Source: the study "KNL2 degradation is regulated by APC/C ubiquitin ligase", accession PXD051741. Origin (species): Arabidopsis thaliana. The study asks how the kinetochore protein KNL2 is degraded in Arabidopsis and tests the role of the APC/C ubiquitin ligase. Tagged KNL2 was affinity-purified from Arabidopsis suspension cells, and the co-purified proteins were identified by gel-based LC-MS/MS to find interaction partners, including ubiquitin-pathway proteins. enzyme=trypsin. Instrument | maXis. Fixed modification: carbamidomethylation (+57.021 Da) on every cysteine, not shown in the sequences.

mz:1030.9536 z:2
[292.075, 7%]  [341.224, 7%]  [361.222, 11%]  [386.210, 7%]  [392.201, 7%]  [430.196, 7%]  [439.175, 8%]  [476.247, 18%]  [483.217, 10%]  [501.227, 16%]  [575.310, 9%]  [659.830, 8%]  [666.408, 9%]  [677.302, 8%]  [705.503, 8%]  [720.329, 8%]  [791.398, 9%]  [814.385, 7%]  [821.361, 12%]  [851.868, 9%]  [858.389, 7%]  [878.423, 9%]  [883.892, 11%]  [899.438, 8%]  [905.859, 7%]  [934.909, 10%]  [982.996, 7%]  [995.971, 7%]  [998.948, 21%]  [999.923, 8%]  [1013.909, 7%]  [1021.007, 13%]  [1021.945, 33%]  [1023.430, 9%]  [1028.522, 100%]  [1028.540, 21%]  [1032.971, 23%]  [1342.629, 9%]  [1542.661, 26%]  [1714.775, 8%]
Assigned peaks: 361.222 y3; 430.196 b5-H2O; 476.247 y4; 501.227 b6-H2O; 575.310 y5; 720.329 b8; 791.398 y7; 821.361 b9; 878.423 y8; 934.909 y18-H2O++; 1021.945 prec-H2O++; 1542.661 y14; 1714.775 y16
Match: SSTATASNTSQM[Oxidation]SSEVDSVR 90%
Modifications: oxidation on M12 | Chemical formula: C78H133N25O38S | Precursor error: -1.8 ppm | Explained intensity: 33% | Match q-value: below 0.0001